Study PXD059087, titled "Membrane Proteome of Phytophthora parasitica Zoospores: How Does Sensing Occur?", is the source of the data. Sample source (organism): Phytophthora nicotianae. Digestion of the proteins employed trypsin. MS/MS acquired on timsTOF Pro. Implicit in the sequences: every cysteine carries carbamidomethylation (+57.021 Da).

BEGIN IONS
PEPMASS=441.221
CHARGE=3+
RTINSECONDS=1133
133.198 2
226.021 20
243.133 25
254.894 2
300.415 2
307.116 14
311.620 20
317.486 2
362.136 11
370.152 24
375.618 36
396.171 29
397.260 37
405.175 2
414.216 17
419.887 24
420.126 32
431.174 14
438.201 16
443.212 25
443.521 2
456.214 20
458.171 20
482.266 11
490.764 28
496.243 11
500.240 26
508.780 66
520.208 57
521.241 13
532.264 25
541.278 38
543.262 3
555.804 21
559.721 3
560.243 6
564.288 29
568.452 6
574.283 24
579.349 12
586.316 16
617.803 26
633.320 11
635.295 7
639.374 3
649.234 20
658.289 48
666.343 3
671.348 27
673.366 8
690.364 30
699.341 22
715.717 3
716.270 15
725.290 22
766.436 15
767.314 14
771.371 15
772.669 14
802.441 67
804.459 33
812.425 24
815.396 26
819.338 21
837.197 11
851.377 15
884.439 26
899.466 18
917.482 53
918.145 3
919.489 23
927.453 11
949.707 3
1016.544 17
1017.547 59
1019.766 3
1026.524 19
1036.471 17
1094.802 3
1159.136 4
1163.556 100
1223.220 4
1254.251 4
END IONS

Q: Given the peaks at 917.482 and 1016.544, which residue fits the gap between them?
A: Here the gap is 99.062, a match for valine (V) with its residue mass of 99.068.

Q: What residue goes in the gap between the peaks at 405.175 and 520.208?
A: A difference of 115.033 is observed; it matches aspartate (D), residue mass 115.027.

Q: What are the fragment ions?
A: 362.136 [internal M[Oxidation]VD], 397.260 [y3+], 405.175 [b4+], 414.216 [internal YHL], 419.887 [prec-CH4SO+++], 508.780 [y8++], 520.208 [b5+], 617.803 [y10++], 671.348 [y5-H2O+], 802.441 [y6+], 899.466 [y7-H2O+], 917.482 [y7+], 1016.544 [y8+], 1163.556 [y9+]

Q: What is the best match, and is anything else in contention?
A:
  SAM[Oxidation]VDLEYHLK [99%]

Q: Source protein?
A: Uncharacterized protein (L915_11399, W2GK74), residues 353 to 363; number of other genes with the same peptide: 4.